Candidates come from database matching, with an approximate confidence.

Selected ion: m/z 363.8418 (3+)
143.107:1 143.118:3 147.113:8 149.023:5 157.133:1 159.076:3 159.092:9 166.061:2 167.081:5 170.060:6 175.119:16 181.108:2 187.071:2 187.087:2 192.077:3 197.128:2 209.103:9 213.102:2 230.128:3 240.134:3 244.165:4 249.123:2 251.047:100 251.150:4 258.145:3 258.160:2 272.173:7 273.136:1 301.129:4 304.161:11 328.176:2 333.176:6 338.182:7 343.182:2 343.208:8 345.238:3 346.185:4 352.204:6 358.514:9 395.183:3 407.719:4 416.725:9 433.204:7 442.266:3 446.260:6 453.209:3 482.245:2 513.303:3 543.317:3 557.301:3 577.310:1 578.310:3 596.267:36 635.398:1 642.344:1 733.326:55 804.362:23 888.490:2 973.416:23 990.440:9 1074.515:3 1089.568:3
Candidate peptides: {"VWAHYEER": 0.99}
Monoisotopic mass: 1088.5039 Da
Backbone bonds with an ion: 7 of 7
Protein: Staphylococcal nuclease domain-containing protein 1 (Snd1, Q78PY7)
Location: 657-664
Neutral mass: 1088.504 Da
Residues whose order the peaks leave open: none
Marked peaks:
m/z 159.092: W immonium
m/z 175.119: y1
m/z 181.108: int(AH-28)
m/z 209.103: int(AH)
m/z 258.160: a2
m/z 273.136: int(HY-28)
m/z 301.129: int(HY)
m/z 304.161: y2
m/z 395.183: int(WAH)
m/z 433.204: y3
m/z 596.267: y4
m/z 733.326: y5
m/z 804.362: y6
m/z 973.416: y7-17
m/z 990.440: y7

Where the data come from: The sample derives from Mus musculus. The sample: material: RNA pull-down eluate from differentiated neuronal cell lysate; extract: desthiobiotinylated RNA affinity purification. Digestion: trypsin. The peptides were measured on Q Exactive HF. Processing: isotope clusters collapsed and converted to charge 1; other peaks left as measured.